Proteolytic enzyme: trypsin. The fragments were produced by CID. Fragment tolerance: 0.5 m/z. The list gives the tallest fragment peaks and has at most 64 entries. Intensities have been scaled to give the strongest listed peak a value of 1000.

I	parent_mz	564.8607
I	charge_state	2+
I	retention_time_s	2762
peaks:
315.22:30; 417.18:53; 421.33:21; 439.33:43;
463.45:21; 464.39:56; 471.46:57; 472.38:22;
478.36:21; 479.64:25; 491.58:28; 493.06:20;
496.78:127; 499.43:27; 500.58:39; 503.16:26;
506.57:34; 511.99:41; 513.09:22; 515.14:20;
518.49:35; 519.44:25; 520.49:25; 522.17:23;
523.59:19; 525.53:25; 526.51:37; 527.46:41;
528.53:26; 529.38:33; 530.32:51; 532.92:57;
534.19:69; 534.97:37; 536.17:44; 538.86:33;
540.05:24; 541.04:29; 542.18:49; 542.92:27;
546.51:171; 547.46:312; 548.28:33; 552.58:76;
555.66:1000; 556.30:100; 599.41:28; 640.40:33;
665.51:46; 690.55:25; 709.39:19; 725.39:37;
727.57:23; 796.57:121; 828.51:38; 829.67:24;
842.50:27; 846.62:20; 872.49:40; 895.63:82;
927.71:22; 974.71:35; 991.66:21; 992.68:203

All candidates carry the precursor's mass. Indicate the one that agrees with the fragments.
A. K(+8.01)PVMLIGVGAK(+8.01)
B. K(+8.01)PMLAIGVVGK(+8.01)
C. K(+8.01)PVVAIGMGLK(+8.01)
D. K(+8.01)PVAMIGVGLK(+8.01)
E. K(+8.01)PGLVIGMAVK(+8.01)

Choose A, K(+8.01)PVMLIGVGAK(+8.01).

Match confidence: high
Assignments:
* 315.22 = b3-H2O
* 439.33 = y5
* 464.39 = b4
* 496.78 = y10^2
* 555.66 = prec-H2O^2
* 665.51 = y7
* 690.55 = b6
* 796.57 = y8
* 828.51 = b8-H2O
* 846.62 = b8
* 895.63 = y9
* 992.68 = y10